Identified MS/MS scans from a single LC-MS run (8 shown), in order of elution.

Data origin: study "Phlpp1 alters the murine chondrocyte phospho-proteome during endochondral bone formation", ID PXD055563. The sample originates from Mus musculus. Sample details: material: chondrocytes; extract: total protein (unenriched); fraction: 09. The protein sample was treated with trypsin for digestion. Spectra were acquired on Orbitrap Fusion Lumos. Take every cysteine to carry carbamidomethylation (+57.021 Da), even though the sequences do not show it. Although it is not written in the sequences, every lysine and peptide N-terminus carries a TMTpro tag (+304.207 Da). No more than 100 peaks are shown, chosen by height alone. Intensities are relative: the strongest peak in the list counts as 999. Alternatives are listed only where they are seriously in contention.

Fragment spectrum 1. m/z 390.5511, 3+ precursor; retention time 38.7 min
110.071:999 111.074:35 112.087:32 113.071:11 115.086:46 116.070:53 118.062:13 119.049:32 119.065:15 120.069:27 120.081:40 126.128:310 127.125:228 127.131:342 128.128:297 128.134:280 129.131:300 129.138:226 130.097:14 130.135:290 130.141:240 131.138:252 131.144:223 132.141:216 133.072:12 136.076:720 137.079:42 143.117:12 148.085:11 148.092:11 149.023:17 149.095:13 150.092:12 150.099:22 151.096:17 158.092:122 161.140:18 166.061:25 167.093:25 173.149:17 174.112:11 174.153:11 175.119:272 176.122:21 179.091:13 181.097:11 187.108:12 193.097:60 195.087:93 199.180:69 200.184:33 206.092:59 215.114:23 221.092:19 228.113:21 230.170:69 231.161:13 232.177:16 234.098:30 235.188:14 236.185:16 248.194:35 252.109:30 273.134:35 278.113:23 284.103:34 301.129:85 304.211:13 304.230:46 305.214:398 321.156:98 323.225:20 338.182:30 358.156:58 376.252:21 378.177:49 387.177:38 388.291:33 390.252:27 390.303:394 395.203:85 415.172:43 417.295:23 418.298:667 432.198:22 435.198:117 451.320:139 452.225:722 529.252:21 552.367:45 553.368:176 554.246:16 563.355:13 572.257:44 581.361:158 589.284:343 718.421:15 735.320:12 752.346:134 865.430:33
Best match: LYHGGYR
Match confidence: 99%
Close rivals: nothing close
Modifications: only the fixed ones
Precursor error: +0.1 ppm
Backbone bonds with an ion: 6 of 6
Fragment matches:
175.119,y1 +R
338.182,y2 +Y
395.203,y3 +G
452.225,y4 +G
589.284,y5 +H
752.346,y6 +Y
418.298,b1 +L
581.361,b2 +Y
718.421,b3 +H
158.092,y1-NH3
321.156,y2-NH3
378.177,y3-NH3
435.198,y4-NH3
572.257,y5-NH3
735.320,y6-NH3
563.355,b2-H2O
553.368,a2
167.093,int. HG-CO
193.097,int. GY-CO
195.087,int. HG
221.092,int. GY
252.109,int. HGG
273.134,int. YH-CO
278.113,int. GGY
301.129,int. YH
415.172,int. YHGG
110.071,imm(H)
112.087,imm(R-NH3)
136.076,imm(Y)
305.214,tag ion
126.128,reporter
127.125,reporter
127.131,reporter
128.128,reporter
128.134,reporter
129.131,reporter
129.138,reporter
130.135,reporter
130.141,reporter
131.138,reporter
131.144,reporter
132.141,reporter
111.074,imm(H)+i
137.079,imm(Y)+i
176.122,y1+i

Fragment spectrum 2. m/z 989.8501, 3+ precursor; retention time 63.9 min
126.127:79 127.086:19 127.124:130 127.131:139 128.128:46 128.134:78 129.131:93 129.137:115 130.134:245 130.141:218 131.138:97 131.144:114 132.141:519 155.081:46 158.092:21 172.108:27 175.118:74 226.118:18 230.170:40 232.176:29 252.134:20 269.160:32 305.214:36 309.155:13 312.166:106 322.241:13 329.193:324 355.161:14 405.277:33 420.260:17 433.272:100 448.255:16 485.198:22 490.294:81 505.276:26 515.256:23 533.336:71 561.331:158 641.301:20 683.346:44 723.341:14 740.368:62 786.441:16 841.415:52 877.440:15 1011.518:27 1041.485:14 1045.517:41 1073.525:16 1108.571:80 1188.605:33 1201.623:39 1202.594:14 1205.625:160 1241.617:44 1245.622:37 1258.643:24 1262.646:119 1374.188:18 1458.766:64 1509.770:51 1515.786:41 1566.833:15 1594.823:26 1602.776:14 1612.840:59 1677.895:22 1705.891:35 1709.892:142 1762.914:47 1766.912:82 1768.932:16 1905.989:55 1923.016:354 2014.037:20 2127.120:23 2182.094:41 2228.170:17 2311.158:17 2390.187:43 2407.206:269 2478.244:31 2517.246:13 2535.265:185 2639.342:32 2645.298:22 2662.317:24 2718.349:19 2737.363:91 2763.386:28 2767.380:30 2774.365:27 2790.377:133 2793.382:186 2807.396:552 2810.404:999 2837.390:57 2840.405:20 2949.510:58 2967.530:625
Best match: QGAPGASGDRGPPGPVGPPGLTGPAGEPGR
Match confidence: 99%
Close rivals: nothing close
Modifications: only the fixed ones
Precursor error: +0.1 ppm
Backbone bonds with an ion: 21 of 29
Fragment matches:
175.118,y1 +R
329.193,y3 +PG
515.256,y5 +GE
683.346,y7 +PA
740.368,y8 +G
841.415,y9 +T
1011.518,y11 +GL
1108.571,y12 +P
1205.625,y13 +P
1262.646,y14 +G
1458.766,y16 +PV
1515.786,y17 +G
1612.840,y18 +P
1709.892,y19 +P
1766.912,y20 +G
1923.016,y21 +R
2182.094,y24 +SGD
2407.206,y27 +PGA
2478.244,y28 +A
2535.265,y29 +G
433.272,b1 +Q
490.294,b2 +G
561.331,b3 +A
786.441,b6 +PGA
1045.517,b9 +SGD
1201.623,b10 +R
1258.643,b11 +G
1509.770,b14 +PPG
1705.891,b16 +PV
1762.914,b17 +G
2014.037,b20 +PPG
2127.120,b21 +L
2228.170,b22 +T
2639.342,b27
158.092,y1-NH3
312.166,y3-NH3
723.341,y8-NH3
1188.605,y13-NH3
1245.622,y14-NH3
1594.823,y18-H2O
1905.989,y21-NH3
2390.187,y27-NH3
2517.246,y29-H2O
1241.617,b11-NH3
405.277,a1
533.336,a3
1677.895,a16
2967.530,prec
127.086,int. PG-CO
155.081,int. PG
226.118,int. GAP
252.134,int. GPP
309.155,int. GPPG
355.161,int. PAGE
448.255,int. PPGPV
485.198,int. PGASGD
505.276,int. PPGPVG
305.214,tag ion
126.127,reporter
127.124,reporter
127.131,reporter
128.128,reporter
128.134,reporter
129.131,reporter
129.137,reporter
130.134,reporter
130.141,reporter
131.138,reporter
131.144,reporter
132.141,reporter

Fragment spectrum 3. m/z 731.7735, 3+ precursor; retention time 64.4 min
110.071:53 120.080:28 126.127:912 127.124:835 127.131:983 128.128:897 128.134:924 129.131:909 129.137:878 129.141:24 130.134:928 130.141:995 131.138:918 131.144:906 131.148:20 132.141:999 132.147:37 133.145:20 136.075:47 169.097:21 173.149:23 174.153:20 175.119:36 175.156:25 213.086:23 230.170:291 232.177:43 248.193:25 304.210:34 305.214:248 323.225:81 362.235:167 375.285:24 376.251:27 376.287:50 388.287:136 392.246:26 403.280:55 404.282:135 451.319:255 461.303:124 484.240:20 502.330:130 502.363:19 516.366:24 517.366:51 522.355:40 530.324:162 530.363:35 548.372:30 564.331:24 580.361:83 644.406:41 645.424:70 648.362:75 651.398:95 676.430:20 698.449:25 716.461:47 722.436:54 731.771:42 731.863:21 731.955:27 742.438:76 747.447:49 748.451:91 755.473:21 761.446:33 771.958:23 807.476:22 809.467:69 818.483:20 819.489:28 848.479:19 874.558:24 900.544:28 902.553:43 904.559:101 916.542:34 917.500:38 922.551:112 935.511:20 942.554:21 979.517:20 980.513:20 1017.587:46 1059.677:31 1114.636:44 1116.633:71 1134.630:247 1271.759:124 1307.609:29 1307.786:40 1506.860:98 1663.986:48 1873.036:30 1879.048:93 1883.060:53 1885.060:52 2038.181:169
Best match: GPAPKPDLSAAEK
Match confidence: 99%
Close rivals: nothing close
Modifications: only the fixed ones
Precursor error: +0.0 ppm
Backbone bonds with an ion: 9 of 12
Fragment matches:
451.319,y1 +K
580.361,y2 +E
651.398,y3 +A
722.436,y4 +A
809.467,y5 +S
922.551,y6 +L
1134.630,y8 +PD
1663.986,y10 +PK
916.542,y12²⁺ +PA
362.235,b1 +G
530.324,b3 +PA
1059.677,b5 +PK
1271.759,b7 +PD
771.958,b10²⁺ +LSA
807.476,b11²⁺ +A
502.330,a3
731.771,prec³⁺
484.240,int. PDLSA
698.449,int. PAPK
742.438,int. PKPD
305.214,tag ion
126.127,reporter
127.124,reporter
127.131,reporter
128.128,reporter
128.134,reporter
129.131,reporter
129.137,reporter
129.141,reporter
130.134,reporter
130.141,reporter
131.138,reporter
131.144,reporter
131.148,reporter
132.141,reporter
132.147,reporter
133.145,reporter
Apparently also in the isolation window: VIQAPEAK [z=2] - b2 517.366, y2 522.355, b3 645.424, b4 716.461, y4 748.451, y5 819.489, b6 942.554

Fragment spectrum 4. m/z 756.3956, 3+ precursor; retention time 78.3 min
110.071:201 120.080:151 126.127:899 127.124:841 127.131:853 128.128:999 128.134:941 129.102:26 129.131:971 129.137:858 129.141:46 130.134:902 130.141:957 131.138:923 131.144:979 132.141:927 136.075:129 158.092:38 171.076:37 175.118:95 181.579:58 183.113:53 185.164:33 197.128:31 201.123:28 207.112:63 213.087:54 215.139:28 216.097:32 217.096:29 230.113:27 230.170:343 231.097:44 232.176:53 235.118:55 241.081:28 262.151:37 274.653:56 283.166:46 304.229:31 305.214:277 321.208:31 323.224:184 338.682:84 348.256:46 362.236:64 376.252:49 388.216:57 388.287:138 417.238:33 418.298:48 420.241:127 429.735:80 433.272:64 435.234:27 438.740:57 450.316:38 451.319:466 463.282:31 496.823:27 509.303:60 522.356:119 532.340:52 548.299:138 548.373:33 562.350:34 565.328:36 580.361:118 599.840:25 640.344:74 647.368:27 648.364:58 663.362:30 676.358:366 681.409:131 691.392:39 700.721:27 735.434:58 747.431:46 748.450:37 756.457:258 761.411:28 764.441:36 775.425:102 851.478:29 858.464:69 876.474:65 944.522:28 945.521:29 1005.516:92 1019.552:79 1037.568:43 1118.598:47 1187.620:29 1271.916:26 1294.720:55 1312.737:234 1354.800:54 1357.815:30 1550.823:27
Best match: DQQVTELSFSM(ox)TEK
Match confidence: 99%
Close rivals: nothing close
Modifications: oxidation on M11
Precursor error: +0.1 ppm
Backbone bonds with an ion: 10 of 13
Fragment matches:
451.319,y1 +K
580.361,y2 +E
681.409,y3 +T
420.241,b1 +D
548.299,b2 +Q
676.358,b3 +Q
775.425,b4 +V
876.474,b5 +T
1005.516,b6 +E
1118.598,b7 +L
562.350,y2-H2O
764.441,y4-CH4SO
851.478,y5-CH4SO
858.464,b5-H2O
1187.620,b8-H2O
648.364,a3
747.431,a4
120.080,imm(F)
305.214,tag ion
126.127,reporter
127.124,reporter
127.131,reporter
128.128,reporter
128.134,reporter
129.131,reporter
129.137,reporter
129.141,reporter
130.134,reporter
130.141,reporter
131.138,reporter
131.144,reporter
132.141,reporter

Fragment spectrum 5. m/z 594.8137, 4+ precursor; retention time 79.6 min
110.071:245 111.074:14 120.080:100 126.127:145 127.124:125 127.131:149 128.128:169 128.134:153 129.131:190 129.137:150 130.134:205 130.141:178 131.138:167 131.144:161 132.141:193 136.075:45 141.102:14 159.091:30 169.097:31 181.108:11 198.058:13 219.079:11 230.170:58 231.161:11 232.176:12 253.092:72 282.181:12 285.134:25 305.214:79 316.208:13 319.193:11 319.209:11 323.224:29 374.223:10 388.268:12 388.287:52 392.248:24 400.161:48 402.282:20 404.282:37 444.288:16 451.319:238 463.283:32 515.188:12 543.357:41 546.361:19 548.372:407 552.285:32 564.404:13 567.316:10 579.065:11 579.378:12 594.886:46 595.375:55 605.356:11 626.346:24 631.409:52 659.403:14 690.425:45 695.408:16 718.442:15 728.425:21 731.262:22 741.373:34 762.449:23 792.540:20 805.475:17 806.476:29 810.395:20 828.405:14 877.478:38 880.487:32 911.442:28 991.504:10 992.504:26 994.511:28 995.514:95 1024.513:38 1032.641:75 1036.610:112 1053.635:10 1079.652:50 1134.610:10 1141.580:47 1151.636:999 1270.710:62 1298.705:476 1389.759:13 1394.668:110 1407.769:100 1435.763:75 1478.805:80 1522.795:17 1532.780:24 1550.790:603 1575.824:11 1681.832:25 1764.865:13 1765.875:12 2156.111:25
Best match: RVFITDDFHDMM(ox)PK
Match confidence: 98%
Close rivals: nothing close
Modifications: oxidation on M12
Precursor error: -0.3 ppm
Backbone bonds with an ion: 9 of 13
Fragment matches:
451.319,y1 +K
548.372,y2 +P
695.408,y3 +M(ox)
231.161,b1²⁺ +R
1036.610,b6
1151.636,b7 +D
1298.705,b8 +F
1435.763,b9 +H
1550.790,b10 +D
1681.832,b11 +M
631.409,y3-CH4SO
762.449,y4-CH4SO
877.478,y5-CH4SO
543.357,b2-NH3
690.425,b3-NH3
1134.610,b7-NH3
567.316,b7-H2O²⁺
1532.780,b10-H2O
1764.865,b12-CH4SO
1270.710,a8
1407.769,a9
1522.795,a10
253.092,int. HD
285.134,int. FH
400.161,int. DFH
515.188,int. DDFH
110.071,imm(H)
120.080,imm(F)
305.214,tag ion
126.127,reporter
127.124,reporter
127.131,reporter
128.128,reporter
128.134,reporter
129.131,reporter
129.137,reporter
130.134,reporter
130.141,reporter
131.138,reporter
131.144,reporter
132.141,reporter
111.074,imm(H)+i
1765.875,b12-CH4SO+i

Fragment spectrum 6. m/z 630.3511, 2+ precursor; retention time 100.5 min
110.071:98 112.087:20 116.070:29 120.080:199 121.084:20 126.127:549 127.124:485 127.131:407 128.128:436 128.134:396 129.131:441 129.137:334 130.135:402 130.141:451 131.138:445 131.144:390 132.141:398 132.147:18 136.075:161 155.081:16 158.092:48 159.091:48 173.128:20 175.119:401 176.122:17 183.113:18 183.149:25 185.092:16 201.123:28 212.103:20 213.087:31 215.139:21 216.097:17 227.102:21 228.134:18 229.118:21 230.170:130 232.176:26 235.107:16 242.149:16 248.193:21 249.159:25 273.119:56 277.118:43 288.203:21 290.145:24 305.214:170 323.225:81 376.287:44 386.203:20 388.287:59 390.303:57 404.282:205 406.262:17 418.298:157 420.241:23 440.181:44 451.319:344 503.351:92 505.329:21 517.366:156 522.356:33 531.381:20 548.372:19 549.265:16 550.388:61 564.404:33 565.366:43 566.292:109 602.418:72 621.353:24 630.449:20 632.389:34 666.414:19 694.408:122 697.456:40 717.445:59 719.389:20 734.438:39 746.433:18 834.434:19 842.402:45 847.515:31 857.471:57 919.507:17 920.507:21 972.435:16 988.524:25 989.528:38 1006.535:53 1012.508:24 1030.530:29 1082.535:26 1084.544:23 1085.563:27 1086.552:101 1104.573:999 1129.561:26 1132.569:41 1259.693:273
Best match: IFEYIDR
Match confidence: 95%
Close rivals: nothing close
Modifications: only the fixed ones
Precursor error: -0.5 ppm
Backbone bonds with an ion: 6 of 6
Fragment matches:
175.119,y1 +R
290.145,y2 +D
566.292,y4 +YI
842.402,y6 +FE
418.298,b1 +I
565.366,b2 +F
694.408,b3 +E
857.471,b4 +Y
158.092,y1-NH3
273.119,y2-NH3
386.203,y3-NH3
549.265,y4-NH3
390.303,a1
666.414,a3
1259.693,prec
440.181,int. FEY
112.087,imm(R-NH3)
120.080,imm(F)
136.075,imm(Y)
305.214,tag ion
126.127,reporter
127.124,reporter
127.131,reporter
128.128,reporter
128.134,reporter
129.131,reporter
129.137,reporter
130.135,reporter
130.141,reporter
131.138,reporter
131.144,reporter
132.141,reporter
132.147,reporter
121.084,imm(F)+i
176.122,y1+i
Apparently also in the isolation window: VVVDSDSLAFVK [z=3] - y1 451.319, b2 503.351, y2 550.388, b3 602.418, y3 697.456, b4 717.445, b6 919.507, b7 1006.535

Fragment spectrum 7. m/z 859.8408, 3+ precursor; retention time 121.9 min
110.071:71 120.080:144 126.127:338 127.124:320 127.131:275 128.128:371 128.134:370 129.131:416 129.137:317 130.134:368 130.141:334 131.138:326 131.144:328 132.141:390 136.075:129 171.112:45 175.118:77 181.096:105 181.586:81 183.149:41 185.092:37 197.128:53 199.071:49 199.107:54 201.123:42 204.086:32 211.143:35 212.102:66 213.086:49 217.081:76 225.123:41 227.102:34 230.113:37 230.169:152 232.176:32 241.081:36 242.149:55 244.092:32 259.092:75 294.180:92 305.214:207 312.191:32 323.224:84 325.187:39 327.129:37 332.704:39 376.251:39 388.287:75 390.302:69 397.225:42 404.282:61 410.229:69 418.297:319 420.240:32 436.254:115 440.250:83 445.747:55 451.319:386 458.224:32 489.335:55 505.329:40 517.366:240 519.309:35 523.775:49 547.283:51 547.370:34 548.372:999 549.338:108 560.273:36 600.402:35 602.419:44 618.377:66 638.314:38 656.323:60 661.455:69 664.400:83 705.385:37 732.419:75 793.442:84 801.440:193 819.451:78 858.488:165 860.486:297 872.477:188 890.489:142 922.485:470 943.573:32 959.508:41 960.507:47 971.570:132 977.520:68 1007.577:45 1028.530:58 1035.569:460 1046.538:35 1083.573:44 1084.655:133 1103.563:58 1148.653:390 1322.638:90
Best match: LVM(ox)EELLPTLQTDLLPK
Match confidence: 99%
Close rivals: nothing close
Modifications: oxidation on M3
Precursor error: +0.4 ppm
Backbone bonds with an ion: 10 of 16
Fragment matches:
451.319,y1 +K
548.372,y2 +P
661.455,y3 +L
418.297,b1 +L
517.366,b2 +V
664.400,b3 +M(ox)
793.442,b4 +E
922.485,b5 +E
1035.569,b6 +L
1148.653,b7 +L
600.402,b3-CH4SO
858.488,b5-CH4SO
971.570,b6-CH4SO
1084.655,b7-CH4SO
390.302,a1
1007.577,a6
294.180,int. LPT-H2O
312.191,int. LPT
440.250,int. PTLQ
458.224,int. LQTD
656.323,int. PTLQTD
305.214,tag ion
126.127,reporter
127.124,reporter
127.131,reporter
128.128,reporter
128.134,reporter
129.131,reporter
129.137,reporter
130.134,reporter
130.141,reporter
131.138,reporter
131.144,reporter
132.141,reporter

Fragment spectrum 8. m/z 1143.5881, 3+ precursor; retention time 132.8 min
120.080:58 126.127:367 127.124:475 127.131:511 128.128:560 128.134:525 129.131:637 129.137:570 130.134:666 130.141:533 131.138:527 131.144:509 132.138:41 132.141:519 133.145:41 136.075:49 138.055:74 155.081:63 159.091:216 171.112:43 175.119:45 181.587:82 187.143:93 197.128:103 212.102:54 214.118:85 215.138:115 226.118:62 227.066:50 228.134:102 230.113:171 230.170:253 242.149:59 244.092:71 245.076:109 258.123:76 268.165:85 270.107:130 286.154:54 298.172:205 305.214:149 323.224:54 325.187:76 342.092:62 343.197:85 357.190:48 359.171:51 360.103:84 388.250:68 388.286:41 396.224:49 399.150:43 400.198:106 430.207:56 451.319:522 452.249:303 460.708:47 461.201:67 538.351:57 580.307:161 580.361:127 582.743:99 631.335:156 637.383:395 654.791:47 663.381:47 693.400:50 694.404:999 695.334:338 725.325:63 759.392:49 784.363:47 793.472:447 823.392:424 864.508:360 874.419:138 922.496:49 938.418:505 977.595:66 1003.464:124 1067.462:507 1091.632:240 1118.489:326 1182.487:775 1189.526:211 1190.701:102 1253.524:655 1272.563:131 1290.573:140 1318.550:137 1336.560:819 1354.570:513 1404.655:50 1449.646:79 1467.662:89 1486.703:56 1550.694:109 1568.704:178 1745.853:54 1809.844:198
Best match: M(ox)QDQDEDATLTQLATAWVNLAVGGEK
Match confidence: 99%
Close rivals: nothing close
Modifications: oxidation on M1
Precursor error: -0.1 ppm
Backbone bonds with an ion: 21 of 25
Fragment matches:
451.319,y1 +K
580.361,y2 +E
637.383,y3 +G
694.404,y4 +G
793.472,y5 +V
864.508,y6 +A
977.595,y7 +L
1091.632,y8 +N
1190.701,y9 +V
452.249,b1 +M(ox)
580.307,b2 +Q
695.334,b3 +D
823.392,b4 +Q
938.418,b5 +D
1067.462,b6 +E
1182.487,b7 +D
1253.524,b8 +A
1354.570,b9 +T
1467.662,b10 +L
1568.704,b11 +T
1809.844,b13 +QL
631.335,b3-CH4SO
759.392,b4-CH4SO
874.419,b5-CH4SO
1003.464,b6-CH4SO
1118.489,b7-CH4SO
1189.526,b8-CH4SO
1290.573,b9-CH4SO
1336.560,b9-H2O
1449.646,b10-H2O
1550.694,b11-H2O
1745.853,b13-CH4SO
171.112,int. AV
187.143,int. TL-CO
197.128,int. TL-H2O
212.102,int. TQ-H2O
214.118,int. VN
215.138,int. TL
227.066,int. DE-H2O
228.134,int. NL
230.113,int. TQ
242.149,int. QL
244.092,int. QD
245.076,int. DE
258.123,int. AW
286.154,int. WV
325.187,int. LTQ-H2O
342.092,int. DED-H2O
343.197,int. LTQ
357.190,int. AWV
359.171,int. TAW
360.103,int. DED
400.198,int. WVN
430.207,int. ATAW
159.091,imm(W)
305.214,tag ion
126.127,reporter
127.124,reporter
127.131,reporter
128.128,reporter
128.134,reporter
129.131,reporter
129.137,reporter
130.134,reporter
130.141,reporter
131.138,reporter
131.144,reporter
132.138,reporter
132.141,reporter
133.145,reporter